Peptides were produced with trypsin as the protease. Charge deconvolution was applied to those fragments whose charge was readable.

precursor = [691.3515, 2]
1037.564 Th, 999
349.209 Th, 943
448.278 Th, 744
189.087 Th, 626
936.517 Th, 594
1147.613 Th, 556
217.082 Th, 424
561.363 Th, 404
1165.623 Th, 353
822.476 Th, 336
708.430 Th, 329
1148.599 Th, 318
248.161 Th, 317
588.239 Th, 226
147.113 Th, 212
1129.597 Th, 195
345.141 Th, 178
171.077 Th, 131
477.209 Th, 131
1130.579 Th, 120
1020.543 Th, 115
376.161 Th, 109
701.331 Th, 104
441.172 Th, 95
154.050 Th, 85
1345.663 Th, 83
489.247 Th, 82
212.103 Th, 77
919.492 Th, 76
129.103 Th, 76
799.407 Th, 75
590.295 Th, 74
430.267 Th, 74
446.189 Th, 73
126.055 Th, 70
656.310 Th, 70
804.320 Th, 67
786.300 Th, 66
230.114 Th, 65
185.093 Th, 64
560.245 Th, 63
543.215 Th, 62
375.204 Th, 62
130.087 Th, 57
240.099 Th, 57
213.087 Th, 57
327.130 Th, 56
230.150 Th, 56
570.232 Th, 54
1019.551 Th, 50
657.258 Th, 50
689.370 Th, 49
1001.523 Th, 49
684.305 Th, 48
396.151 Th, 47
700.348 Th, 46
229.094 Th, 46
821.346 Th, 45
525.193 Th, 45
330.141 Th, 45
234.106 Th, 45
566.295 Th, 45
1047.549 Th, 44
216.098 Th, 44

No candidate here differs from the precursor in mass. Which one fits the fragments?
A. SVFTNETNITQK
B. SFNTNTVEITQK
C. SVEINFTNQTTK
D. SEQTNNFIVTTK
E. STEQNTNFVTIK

D (SEQTNNFIVTTK). The b and y ion matches total 1 for A, 2 for B, 3 for C, 14 for D and 5 for E.

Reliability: confident
Interpreted peaks:
m/z 147.11: y1
m/z 248.16: y2
m/z 349.21: y3
m/z 448.28: y4
m/z 561.36: y5
m/z 708.43: y6
m/z 822.48: y7
m/z 936.52: y8
m/z 1037.56: y9
m/z 1165.62: y10
m/z 217.08: b2
m/z 345.14: b3
m/z 446.19: b4
m/z 821.35: b7
m/z 129.10: y1-H2O
m/z 130.09: y1-NH3
m/z 230.15: y2-H2O
m/z 430.27: y4-H2O
m/z 919.49: y8-NH3
m/z 1019.55: y9-H2O
m/z 1020.54: y9-NH3
m/z 1147.61: y10-H2O
m/z 1148.60: y10-NH3
m/z 327.13: b3-H2O
m/z 804.32: b7-NH3
m/z 189.09: a2
m/z 212.10: int QT-H2O
m/z 216.10: int TN
m/z 229.09: int NN
m/z 230.11: int QT
m/z 330.14: int TNN
m/z 375.20: int NFI
m/z 376.16: int NNF
m/z 477.21: int TNNF
m/z 489.25: int NNFI